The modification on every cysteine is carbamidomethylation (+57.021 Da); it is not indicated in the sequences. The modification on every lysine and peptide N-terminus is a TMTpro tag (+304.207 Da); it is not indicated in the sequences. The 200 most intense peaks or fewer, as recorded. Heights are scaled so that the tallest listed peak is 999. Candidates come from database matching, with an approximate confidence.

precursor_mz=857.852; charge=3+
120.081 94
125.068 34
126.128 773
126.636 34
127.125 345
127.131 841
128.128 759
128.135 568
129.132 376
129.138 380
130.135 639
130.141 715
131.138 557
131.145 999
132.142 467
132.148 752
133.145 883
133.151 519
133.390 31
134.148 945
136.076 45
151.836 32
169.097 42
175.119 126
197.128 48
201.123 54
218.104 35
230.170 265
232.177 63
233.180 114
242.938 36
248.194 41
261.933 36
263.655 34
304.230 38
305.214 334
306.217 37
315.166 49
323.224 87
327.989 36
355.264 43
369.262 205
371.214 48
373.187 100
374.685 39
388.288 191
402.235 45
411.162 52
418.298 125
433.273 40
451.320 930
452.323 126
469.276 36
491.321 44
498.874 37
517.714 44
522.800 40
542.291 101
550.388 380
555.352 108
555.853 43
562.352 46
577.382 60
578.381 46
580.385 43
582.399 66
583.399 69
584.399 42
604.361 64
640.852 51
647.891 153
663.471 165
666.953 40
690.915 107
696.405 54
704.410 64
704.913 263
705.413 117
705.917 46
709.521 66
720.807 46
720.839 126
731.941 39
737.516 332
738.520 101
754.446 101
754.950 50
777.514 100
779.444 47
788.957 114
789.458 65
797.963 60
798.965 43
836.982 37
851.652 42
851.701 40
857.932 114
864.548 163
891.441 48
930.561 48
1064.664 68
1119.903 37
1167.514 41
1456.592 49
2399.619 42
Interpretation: KPFQANNVSLSNLVK
Confidence: 99%
Calculated monoisotopic mass: 2570.5366 Da; Cleavages seen: 12 of 14; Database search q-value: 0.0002; Protein: Non-lysosomal glucosylceramidase (Gba2, Q5M868); Species: Rattus norvegicus
Fragment ions:
F immonium: 120.081
tag reporter: 126.128
tag reporter: 127.125
tag reporter: 127.131
tag reporter: 128.128
tag reporter: 128.135
tag reporter: 129.132
tag reporter: 129.138
tag reporter: 130.135
tag reporter: 130.141
tag reporter: 131.138
tag reporter: 131.145
tag reporter: 132.142
tag reporter: 132.148
tag reporter: 133.145
tag reporter: 133.151
tag reporter: 134.148
int(SL): 201.123
cleaved tag: 305.214
cleaved tag 13C: 306.217
int(LSN): 315.166
b_1^2: 369.262
int(PFQ): 373.187
y_1: 451.320
y_1 13C: 452.323
b_3^2: 491.321
y_2: 550.388
b_4^2: 555.352
b_4^2 13C: 555.853
b_6^2: 647.891
y_3: 663.471
b_7^2: 704.913
b_7^2 13C: 705.413
b_7^2 13C2: 705.917
a_1: 709.521
b_1: 737.516
b_1 13C: 738.520
b_8^2: 754.446
b_8^2 13C: 754.950
y_4: 777.514
b_9-H2O^2: 788.957
b_9-H2O^2 13C: 789.458
b_9^2: 797.963
y_5: 864.548
y_7: 1064.664

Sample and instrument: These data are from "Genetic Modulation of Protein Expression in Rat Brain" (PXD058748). The origin of the sample is Rattus norvegicus. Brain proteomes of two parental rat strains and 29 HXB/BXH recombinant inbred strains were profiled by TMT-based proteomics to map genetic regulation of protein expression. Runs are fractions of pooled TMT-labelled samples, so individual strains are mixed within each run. Recorded for this sample: material: whole brain. The proteins underwent trypsin digestion. Run on Orbitrap Fusion, fragmented with HCD.